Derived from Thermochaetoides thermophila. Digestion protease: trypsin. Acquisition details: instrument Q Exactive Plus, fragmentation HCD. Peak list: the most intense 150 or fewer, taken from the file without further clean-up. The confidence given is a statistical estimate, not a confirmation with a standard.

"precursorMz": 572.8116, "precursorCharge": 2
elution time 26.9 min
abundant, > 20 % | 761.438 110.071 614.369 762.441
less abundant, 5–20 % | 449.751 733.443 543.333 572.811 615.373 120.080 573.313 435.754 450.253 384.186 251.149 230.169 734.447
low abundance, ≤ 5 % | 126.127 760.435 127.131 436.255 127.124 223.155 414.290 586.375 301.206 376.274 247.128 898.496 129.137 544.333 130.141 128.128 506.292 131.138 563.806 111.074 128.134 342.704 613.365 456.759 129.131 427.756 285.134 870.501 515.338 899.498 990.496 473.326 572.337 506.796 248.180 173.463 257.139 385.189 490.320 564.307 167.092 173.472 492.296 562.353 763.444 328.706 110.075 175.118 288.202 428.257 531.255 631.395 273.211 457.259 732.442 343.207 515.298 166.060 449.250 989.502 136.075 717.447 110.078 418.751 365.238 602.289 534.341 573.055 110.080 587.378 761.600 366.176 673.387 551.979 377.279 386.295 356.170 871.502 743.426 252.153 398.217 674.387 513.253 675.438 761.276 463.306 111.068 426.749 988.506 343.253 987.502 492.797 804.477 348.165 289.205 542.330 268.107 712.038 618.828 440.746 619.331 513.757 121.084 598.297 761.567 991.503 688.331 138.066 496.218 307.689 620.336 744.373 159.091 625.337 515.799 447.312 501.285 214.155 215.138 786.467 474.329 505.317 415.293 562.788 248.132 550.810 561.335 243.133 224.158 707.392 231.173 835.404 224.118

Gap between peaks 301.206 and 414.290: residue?
Observed difference: 113.084. Matching residue: leucine or isoleucine (L/I). Residue mass: 113.084.

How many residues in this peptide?
Its length is 8 residues.

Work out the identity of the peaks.
247.128 y2, 384.186 y3, 531.255 y4, 602.289 y5, 301.206 b1, 414.290 b2, 543.333 b3, 614.369 b4, 761.438 b5, 898.496 b6, 449.751 b6 2+, 506.292 b7 2+, 366.176 y3-H2O, 743.426 b5-H2O, 440.746 b6-H2O 2+, 273.211 a1, 386.295 a2, 515.338 a3, 586.375 a4, 733.443 a5, 870.501 a6, 563.806 precursor-H2O 2+, 572.811 precursor 2+, 215.138 LE-CO internal, 223.155 HL-CO internal, 243.133 LE internal, 251.149 HL internal, 257.139 FH-CO internal, 285.134 FH internal, 356.170 AFH internal, 398.217 FHL internal, 110.071 imm. H, 120.080 imm. F, 230.169 cleaved tag, 126.127 reporter, 127.124 reporter, 127.131 reporter, 128.128 reporter, 128.134 reporter, 129.131 reporter, 129.137 reporter, 130.141 reporter, 131.138 reporter, 121.084 imm. F 13C, 224.158 HL-CO internal 13C, 231.173 cleaved tag 13C, 248.132 y2 13C, 252.153 HL internal 13C, 385.189 y3 13C, 415.293 b2 13C, 450.253 b6 2+ 13C, 506.796 b7 2+ 13C, 544.333 b3 13C, 564.307 precursor-H2O 2+ 13C, 573.313 precursor 2+ 13C, 587.378 a4 13C, 615.373 b4 13C, 734.447 a5 13C, 762.441 b5 13C, 763.444 b5 13C2, 871.502 a6 13C, 899.498 b6 13C

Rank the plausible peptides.
[+229.1629]-ALEAFHLD (confidence 99%)

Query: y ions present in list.
y2, y3, y4 and y5.

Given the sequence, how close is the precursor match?
The calculated value is m/z 572.8136, and the resulting error is -3.6 ppm.

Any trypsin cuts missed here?
The peptide contains none.